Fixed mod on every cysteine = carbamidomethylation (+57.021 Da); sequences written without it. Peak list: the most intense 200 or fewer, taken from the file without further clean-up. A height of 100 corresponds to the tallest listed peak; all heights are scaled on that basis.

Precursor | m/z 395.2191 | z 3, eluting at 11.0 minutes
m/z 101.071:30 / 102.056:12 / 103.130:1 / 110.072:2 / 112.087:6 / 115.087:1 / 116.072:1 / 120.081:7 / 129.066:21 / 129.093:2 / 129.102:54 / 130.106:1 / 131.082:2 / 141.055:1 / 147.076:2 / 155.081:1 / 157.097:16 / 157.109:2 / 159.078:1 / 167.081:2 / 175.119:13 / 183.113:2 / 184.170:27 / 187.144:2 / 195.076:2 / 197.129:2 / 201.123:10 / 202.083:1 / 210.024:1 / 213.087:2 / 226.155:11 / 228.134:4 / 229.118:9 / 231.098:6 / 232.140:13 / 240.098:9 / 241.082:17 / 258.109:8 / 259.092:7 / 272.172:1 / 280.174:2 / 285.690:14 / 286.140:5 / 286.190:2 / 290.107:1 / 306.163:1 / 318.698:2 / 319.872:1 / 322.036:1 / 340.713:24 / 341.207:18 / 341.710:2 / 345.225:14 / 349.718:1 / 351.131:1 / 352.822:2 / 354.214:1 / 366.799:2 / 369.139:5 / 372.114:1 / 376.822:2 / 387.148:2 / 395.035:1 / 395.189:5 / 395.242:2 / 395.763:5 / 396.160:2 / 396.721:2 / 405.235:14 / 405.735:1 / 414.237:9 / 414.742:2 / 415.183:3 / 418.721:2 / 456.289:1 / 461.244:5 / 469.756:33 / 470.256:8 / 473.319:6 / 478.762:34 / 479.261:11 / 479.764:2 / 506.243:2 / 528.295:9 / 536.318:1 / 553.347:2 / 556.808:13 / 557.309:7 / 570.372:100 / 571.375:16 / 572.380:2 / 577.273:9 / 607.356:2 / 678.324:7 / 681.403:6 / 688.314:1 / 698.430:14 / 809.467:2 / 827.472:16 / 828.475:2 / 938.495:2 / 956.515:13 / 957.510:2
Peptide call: AGVEEQPKLGR
Estimated probability: 99%
Competing matches: nothing close
Mods: none | Calculated monoisotopic mass: 1182.6357 Da | Precursor mass error: -0.2 ppm | Share of listed intensity explained: 81% | Bond coverage: 10 of 10 | Species: Homo sapiens
Assigned peaks: 570.372 y5 | 129.102 int. GV-CO | 478.762 y8++ | 469.756 y8-H2O++ | 101.071 a2 | 129.066 b2 | 341.207 y6-NH3++ | 241.082 int. EE-H2O | 571.375 y5 M+1 | 157.097 int. GV | 827.472 y7 | 405.235 y7-H2O++ | 285.690 y5++ | 698.430 y6 | 345.225 y3 | 232.140 y2 | 556.808 y10++ | 175.119 y1 | 956.515 y8 | 102.056 imm(E) | 479.261 y8++ M+1 | 226.155 int. PK | 201.123 int. VE-CO | 240.098 int. EQ-H2O | 414.237 y7++ | 528.295 y9++ | 229.118 int. VE | 258.109 int. EQ | 470.256 y8-H2O++ M+1 | 259.092 int. EE | 557.309 y10++ M+1 | 681.403 y6-NH3 | 231.098 int. EE-CO | 473.319 y4 | 112.087 imm(R-NH3) | 369.139 int. EEQ-H2O | 286.140 int. GVE | 228.134 b3 | 415.183 int. GVEE | 387.148 int. EEQ | 341.710 y6-NH3++ M+1 | 957.510 y8 M+1 | 828.475 y7 M+1 | 553.347 y5-NH3 | 479.764 y8++ M+2 | 414.742 y7++ M+1 | 157.109 y1-H2O | 286.190 y5++ M+1 | 572.380 y5 M+2 | 809.467 y7-H2O | 349.718 y6++ | 456.289 y4-NH3 | 405.735 y7-H2O++ M+1 | 354.214 int. QPK | 130.106 int. GV-CO M+1

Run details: The origin of the sample is Homo sapiens. The sample: material: ejaculated spermatozoa. MS2 fragmentation method: HCD.